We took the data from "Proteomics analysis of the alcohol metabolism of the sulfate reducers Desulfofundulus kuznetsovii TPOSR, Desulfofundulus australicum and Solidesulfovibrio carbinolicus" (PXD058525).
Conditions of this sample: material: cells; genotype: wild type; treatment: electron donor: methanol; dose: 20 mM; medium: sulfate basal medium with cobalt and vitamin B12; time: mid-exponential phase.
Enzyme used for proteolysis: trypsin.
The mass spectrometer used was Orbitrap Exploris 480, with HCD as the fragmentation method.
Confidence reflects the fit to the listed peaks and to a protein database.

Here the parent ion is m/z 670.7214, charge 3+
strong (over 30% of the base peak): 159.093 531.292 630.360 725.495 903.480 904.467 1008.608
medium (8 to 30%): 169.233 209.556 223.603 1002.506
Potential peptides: {"KGLLLSIPDAVSWVLENR": "high"}
Modified residues: none; Formula: C92H152N24O26; Monoisotopic mass: 2009.1310 Da; Intensity explained: 71%; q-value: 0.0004; Precursor neutral mass: 2009.142 Da; Residues whose order the peaks leave open: K1-I7, P8-A10, S12-W13, L15-R18
Peaks accounted for: 159.09 [immonium W]; 531.29 [y(4)]; 630.36 [y(5)]; 725.50 [b(7)]; 903.48 [y(7)]; 1008.61 [b(10)]